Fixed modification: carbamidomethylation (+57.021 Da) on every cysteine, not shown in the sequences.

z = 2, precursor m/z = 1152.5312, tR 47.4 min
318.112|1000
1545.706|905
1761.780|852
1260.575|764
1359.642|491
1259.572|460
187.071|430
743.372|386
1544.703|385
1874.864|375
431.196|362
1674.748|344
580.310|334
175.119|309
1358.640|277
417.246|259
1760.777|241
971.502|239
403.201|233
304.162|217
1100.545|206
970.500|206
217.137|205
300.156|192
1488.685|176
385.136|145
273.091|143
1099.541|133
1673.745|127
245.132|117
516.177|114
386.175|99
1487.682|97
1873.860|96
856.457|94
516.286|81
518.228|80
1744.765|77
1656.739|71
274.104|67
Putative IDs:
- GEMILSEGEVCENIYYIER - 99%
Mass error: +1.2 ppm | Observed mass: 2303.048 Da | Residues the ladder does not order: G1-E2
Interpreted peaks: 175.119 (y1), 187.071 (b2), 217.137 (internal MI-CO), 245.132 (internal MI), 274.104 (internal SEG), 304.162 (y2), 318.112 (b3), 403.201 (a4), 417.246 (y3), 431.196 (b4), 580.310 (y4), 743.372 (y5), 856.457 (y6), 970.500 (y7), 971.502 (y7 isotope), 1099.541 (y8), 1259.572 (y9), 1358.640 (y10), 1487.682 (y11), 1544.703 (y12), 1673.745 (y13), 1760.777 (y14), 1873.860 (y15)

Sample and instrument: organism=Prevotella intermedia ATCC 25611 = DSM 20706. The sample: strain: ATCC 25611. Digestion enzyme: trypsin. Fragment spectra were generated by HCD and measured on Orbitrap Fusion Lumos.